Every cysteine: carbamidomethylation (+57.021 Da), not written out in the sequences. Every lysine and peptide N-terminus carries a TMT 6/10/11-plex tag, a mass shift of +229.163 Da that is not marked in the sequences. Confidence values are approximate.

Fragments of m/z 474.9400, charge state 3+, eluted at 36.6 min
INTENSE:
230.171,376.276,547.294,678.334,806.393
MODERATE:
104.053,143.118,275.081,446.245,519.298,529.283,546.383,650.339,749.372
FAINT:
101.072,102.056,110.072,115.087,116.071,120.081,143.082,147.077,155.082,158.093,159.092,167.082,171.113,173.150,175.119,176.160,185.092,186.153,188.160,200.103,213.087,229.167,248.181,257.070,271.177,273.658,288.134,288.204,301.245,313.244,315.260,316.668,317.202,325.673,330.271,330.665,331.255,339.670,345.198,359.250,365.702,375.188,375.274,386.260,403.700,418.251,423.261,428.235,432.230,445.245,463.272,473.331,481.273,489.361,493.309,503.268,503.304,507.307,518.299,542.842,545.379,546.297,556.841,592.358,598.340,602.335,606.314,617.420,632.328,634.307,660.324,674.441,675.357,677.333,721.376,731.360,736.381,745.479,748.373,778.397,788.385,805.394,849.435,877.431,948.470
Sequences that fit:
  SETMAGAAVK	99%
Molecular formula: C55[13C]8H109N13[15N]2O19S
Theoretical neutral mass: 1421.7954 Da
Error: +1.9 ppm
Backbone bonds with an ion: 9 of 9
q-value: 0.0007
Source protein: NAD(P)H-hydrate epimerase (Naxe, Q8K4Z3)
Residues: 43-52
Measured neutral mass: 1421.798 Da
Order not shown by the fragments: none
Interpreted peaks:
- 102.056: imm(E)
- 104.053: imm(M)
- 115.087: internal AA-CO
- 143.082: internal AA
- 143.118: internal AV-CO
- 171.113: internal AV
- 200.103: internal AGA
- 230.171: intact tag
- 317.202: b1
- 359.250: y1-NH3
- 376.276: y1
- 418.251: a2
- 428.235: b2-H2O
- 446.245: b2
- 519.298: a3
- 529.283: b3-H2O
- 546.383: y3
- 547.294: b3
- 617.420: y4
- 650.339: a4
- 660.324: b4-H2O
- 674.441: y5
- 678.334: b4
- 721.376: a5
- 731.360: b5-H2O
- 745.479: y6
- 749.372: b5
- 778.397: a6
- 788.385: b6-H2O
- 806.393: b6
- 849.435: a7
- 877.431: b7
- 948.470: b8

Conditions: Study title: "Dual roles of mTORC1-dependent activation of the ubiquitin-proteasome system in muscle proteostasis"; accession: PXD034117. The sample was taken from Mus musculus. The digest was prepared with trypsin. Tandem mass spectra were obtained on Q Exactive HF.